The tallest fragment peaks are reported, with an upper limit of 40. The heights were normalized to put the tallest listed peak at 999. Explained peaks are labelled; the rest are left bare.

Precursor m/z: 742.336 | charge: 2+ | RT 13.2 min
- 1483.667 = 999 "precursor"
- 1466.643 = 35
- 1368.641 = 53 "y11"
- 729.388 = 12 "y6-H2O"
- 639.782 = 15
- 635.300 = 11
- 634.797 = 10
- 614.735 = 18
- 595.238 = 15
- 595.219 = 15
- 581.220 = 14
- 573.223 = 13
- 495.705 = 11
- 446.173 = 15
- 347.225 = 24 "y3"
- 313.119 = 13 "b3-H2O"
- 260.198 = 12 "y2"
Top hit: DTNNEYREDSLK, 90%
Calculated monoisotopic mass: 1482.6587 Da
Share of listed intensity explained: 87%
Bond coverage: 3 of 11
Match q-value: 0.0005
Source protein: Aconitase (SAMN05444388_11335, A0A1M5U7Q9)
Organism: Flavobacterium johnsoniae

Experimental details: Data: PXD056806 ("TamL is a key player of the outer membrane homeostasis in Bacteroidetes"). The origin of the sample is Flavobacterium johnsoniae. Sample conditions: medium: CYE medium. Digest: trypsin. What were the spectra measured on? timsTOF Pro.